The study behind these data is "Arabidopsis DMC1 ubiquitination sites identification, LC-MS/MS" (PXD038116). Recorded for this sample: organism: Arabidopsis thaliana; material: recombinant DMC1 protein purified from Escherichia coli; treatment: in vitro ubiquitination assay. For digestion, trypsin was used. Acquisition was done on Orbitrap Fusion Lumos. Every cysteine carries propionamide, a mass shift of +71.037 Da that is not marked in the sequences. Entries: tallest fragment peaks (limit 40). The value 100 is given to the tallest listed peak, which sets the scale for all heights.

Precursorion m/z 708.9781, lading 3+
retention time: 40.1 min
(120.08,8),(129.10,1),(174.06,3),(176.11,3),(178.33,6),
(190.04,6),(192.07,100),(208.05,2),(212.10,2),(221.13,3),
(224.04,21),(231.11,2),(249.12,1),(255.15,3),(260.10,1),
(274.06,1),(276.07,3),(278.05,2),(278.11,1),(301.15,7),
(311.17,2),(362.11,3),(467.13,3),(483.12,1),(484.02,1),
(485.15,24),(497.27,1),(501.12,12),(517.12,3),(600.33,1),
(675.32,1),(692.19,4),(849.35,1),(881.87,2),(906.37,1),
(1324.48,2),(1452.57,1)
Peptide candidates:
1. FTNPNVKDECGCGESFHV (90%)
Mods: only the fixed ones
Chemical formula: C90H133N25O31S2
Matched intensity: 11%
Backbone bonds with an ion: 7 of 17
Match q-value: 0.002
Observed mass: 2123.912 Da
Fragment assignments: 120.08 immonium F; 255.15 y2; 221.13 a2; 881.87 y15^2+; 231.11 b2-18; 1324.48 y11; 906.37 y8; 1452.57 y12; 249.12 b2; 849.35 y7